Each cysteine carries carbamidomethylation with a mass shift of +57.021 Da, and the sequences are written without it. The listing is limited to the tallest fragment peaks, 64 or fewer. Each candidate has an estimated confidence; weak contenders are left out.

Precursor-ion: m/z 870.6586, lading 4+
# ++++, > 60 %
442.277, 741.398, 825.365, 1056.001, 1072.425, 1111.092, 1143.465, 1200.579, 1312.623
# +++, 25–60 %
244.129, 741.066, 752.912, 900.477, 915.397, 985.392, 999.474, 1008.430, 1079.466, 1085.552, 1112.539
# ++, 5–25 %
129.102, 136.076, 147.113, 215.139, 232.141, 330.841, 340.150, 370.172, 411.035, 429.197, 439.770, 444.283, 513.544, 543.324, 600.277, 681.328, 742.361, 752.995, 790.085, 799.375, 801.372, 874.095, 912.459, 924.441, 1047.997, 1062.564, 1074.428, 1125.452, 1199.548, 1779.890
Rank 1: TFQGHTNEVNAIKWDPTGNLLASCSDDM[Oxidation]TLK (90%)
Modified residues: oxidation on M28
Calculated mass: 3478.6133 Da
Mass error: -2.3 ppm
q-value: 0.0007
Measured neutral mass: 3478.605 Da
Order not fixed by the main ion series: T1-E8, V9-A11, K13-N19, S25-L30
Peaks accounted for: y1-H2O 129.102; y1 147.113; internal PTGN 370.172; y4-CH4SO 444.283; b11 2+ 600.277; y7 825.365; b8 915.397; y8 985.392; y9-CH4SO 1008.430; b19 2+ 1056.001; y9 1072.425; y10-CH4SO 1079.466; b20 2+ 1112.539; y10-H2O 1125.452; y10 1143.465; b11 1199.548; b12 1312.623

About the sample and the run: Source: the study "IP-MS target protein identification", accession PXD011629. Conditions of this sample: material: SDS-PAGE gel band of immunoprecipitate; treatment: immunoprecipitation with monoclonal antibody; extract: antibody pull-down, in-gel digest. Protein digestion was performed with trypsin. Note that fragmentation was by HCD.